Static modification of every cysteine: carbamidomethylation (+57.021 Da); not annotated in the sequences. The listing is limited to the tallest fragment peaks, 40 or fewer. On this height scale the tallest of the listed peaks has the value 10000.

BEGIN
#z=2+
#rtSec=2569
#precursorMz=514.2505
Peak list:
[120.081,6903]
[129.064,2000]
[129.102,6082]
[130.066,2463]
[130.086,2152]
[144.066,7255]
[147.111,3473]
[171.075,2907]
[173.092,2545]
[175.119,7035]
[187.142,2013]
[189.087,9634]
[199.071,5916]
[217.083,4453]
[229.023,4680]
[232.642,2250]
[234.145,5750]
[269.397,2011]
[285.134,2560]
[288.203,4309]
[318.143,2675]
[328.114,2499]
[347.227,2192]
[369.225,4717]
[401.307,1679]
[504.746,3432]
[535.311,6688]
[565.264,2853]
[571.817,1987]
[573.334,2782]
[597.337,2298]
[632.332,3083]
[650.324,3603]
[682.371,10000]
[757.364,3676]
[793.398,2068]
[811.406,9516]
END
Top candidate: DTEFSTISK (prob. 0.99)
PTMs: none; Molecular formula: C44H70N10O18; Monoisotopic mass: 1026.4870 Da; Explained intensity: 51%; Bond coverage: 6 of 8; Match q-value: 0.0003; Protein's organism: Homo sapiens; Observed mass: 1026.486 Da; Order not fixed by the main ion series: D1-T2, S5-T6
Marked peaks:
- y1 +K, 147.11
- y2 +S, 234.15
- y3 +I, 347.23
- y5 +ST, 535.31
- y6 +F, 682.37
- y7 +E, 811.41
- b2 +DT, 217.08
- y1-H2O, 129.10
- y1-NH3, 130.09
- y7-H2O, 793.40
- b2-H2O, 199.07
- b3-H2O, 328.11
- a2, 189.09
- immonium F, 120.08

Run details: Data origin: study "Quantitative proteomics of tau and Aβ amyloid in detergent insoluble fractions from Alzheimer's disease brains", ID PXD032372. The sample was prepared from Homo sapiens. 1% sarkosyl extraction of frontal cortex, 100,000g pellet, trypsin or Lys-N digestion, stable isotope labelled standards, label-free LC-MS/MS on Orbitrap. Conditions of this sample: material: frontal cortex; clinical group: Alzheimer's disease. The protease used was trypsin. Mass spectrometer Orbitrap Eclipse, fragmentation HCD.